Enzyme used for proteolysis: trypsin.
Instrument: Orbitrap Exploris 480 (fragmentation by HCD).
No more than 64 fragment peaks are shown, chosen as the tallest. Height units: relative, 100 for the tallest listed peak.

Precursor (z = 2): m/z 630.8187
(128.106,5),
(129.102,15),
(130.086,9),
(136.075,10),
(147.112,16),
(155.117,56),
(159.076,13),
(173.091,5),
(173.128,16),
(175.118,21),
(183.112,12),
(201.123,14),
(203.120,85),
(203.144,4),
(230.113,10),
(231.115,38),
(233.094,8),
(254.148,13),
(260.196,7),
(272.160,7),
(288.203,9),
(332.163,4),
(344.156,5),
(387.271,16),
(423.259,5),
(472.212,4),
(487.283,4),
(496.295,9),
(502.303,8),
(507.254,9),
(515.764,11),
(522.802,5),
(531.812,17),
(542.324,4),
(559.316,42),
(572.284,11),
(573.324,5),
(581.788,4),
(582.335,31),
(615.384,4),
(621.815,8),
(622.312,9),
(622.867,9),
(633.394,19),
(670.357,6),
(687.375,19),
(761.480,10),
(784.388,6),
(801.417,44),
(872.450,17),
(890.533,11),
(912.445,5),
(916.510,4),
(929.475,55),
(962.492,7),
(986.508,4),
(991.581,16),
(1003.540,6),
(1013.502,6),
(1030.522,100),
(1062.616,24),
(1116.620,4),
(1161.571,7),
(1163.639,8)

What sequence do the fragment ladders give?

With m/z 630.8187 and charge 2+, the precursor has a neutral mass of 1259.623 Da.

Reading from the C-terminal end, the y series starts at water plus a proton (19.018):
y1 175.118: +156.100 = R
y2 288.203: +113.085 = L/I
y3 387.271: +99.068 = V
y5 559.316: +172.045 = a gap that fits D + G (order open)
y6 687.375: +128.059 = Q
y7 801.417: +114.042 = N
y8 872.450: +71.033 = A
y9 929.475: +57.025 = G
y10 1030.522: +101.047 = T
y11 1161.571: +131.049 = M
The gap from the last y ion to the whole peptide (MH+) is 99.06, which corresponds to V

From a start of one proton (1.007), the b ions read from the N-terminal end:
b2 231.115: +230.108 = a gap that fits E + T, or M + V (order open)
b3 332.163: +101.048 = T

Reading, N- to C-terminus: VMTGANQ(172.045 Da)VLR (unresolved stretches are given as masses). Leu and Ile weigh the same, so both are written L.

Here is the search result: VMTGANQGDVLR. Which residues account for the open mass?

172.045 = GD (calculated 172.048)
Total: 1259.629 Da calculated, 1259.623 Da from the precursor.

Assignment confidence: 99%
Annotated peaks: 159.076 is TG internal, 175.118 is y1, 203.120 is a2, 230.113 is TGA internal, 231.115 is b2, 233.094 is MT internal, 288.203 is y2, 332.163 is b3, 344.156 is TGAN internal, 387.271 is y3, 507.254 is y10-17^2, 515.764 is y10^2, 559.316 is y5, 572.284 is y11-18^2, 621.815 is precursor-18^2, 622.312 is precursor-17^2, 687.375 is y6, 784.388 is y7-17, 801.417 is y7, 872.450 is y8, 912.445 is y9-17, 929.475 is y9, 1013.502 is y10-17, 1030.522 is y10, 1161.571 is y11